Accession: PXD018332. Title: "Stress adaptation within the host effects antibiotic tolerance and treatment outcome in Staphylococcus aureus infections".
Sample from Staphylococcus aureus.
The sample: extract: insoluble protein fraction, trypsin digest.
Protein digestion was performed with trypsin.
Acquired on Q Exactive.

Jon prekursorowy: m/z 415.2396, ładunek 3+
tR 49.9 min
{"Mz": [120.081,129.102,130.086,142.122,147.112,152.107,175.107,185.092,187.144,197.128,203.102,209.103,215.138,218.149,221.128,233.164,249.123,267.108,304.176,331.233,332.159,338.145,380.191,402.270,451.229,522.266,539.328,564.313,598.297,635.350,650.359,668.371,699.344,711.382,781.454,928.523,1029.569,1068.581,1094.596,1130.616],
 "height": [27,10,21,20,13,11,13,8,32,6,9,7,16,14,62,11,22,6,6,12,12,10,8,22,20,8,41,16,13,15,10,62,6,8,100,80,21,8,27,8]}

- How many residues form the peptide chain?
  11 residues in total.

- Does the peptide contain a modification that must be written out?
  Nope.

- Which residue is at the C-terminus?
  K (lysine).

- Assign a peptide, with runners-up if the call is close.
  LTTFLEHALAK - 0.99

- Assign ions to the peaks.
  781.454: y7+
928.523: y8+
668.371: y6+
221.128: int TF-CO
539.328: y5+
187.144: a2+
120.081: Imm-F
249.123: int TF
402.270: y4+
1029.569: y9+
130.086: y1-NH3+
451.229: int LEHA
215.138: b2+
218.149: y2+
147.112: y1+
175.107: int TT-CO
331.233: y3+
129.102: y1-H2O+
338.145: int EHA
650.359: y6-H2O+
203.102: int TT
1130.616: y10+
185.092: int TT-H2O
380.191: int LEH
209.103: int HA
197.128: b2-H2O+
267.108: int EH

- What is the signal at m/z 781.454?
  m/z 781.454 represents y7+, namely the last 7 residues (LEHALAK), charge 1+.

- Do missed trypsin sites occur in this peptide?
  There are none.

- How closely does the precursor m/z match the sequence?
  Compared with the calculated m/z (415.2397), the error amounts to -0.2 ppm.

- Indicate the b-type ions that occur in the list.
  b2.